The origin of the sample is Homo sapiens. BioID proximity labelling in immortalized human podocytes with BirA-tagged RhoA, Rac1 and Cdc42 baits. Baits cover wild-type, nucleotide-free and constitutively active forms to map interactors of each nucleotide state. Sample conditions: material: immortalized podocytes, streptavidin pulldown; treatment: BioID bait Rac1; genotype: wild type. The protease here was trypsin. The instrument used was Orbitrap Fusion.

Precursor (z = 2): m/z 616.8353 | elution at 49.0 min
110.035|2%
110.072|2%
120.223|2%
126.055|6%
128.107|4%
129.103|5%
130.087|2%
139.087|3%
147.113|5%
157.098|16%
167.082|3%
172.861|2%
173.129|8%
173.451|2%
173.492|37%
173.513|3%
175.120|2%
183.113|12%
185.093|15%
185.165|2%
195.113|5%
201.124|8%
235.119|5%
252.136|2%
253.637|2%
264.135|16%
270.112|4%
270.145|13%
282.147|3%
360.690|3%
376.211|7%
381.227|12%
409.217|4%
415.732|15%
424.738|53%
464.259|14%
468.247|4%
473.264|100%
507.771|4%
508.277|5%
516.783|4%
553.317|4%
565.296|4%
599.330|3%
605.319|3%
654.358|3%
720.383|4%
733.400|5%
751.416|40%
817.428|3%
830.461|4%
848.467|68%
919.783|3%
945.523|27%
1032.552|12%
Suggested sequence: VTSPPPTTAPHK [99%]
Formula: C55H89N15O17
Bond coverage: 8 of 11
Neutral mass: 1231.656 Da
Cleavage: one end was not made by the enzyme
Fragment annotation:
y(1) +K 147.113
y(3) +PH 381.227
y(5) +TA 553.317
y(6) +T 654.358
y(7) +P 751.416
y(7)++ 376.211
y(8) +P 848.467
y(8)++ 424.738
y(9) +P 945.523
y(9)++ 473.264
y(10) +S 1032.552
y(10)++ 516.783
b(2) +VT 201.124
y(1)-H2O 129.103
y(1)-NH3 130.087
y(7)-H2O 733.400
y(8)-H2O 830.461
y(8)-H2O++ 415.732
y(10)-H2O++ 507.771
b(2)-H2O 183.113
b(3)-H2O 270.145
b(5)-H2O 464.259
a(2) 173.129
int. SP-CO 157.098
int. SP-H2O 167.082
int. SP 185.093
int. PP 195.113
int. PH 235.119
int. SPP-H2O 264.135
int. SPP 282.147
int. PPTTA 468.247
Imm-H 110.072
y(10)-H2O++ isotope 508.277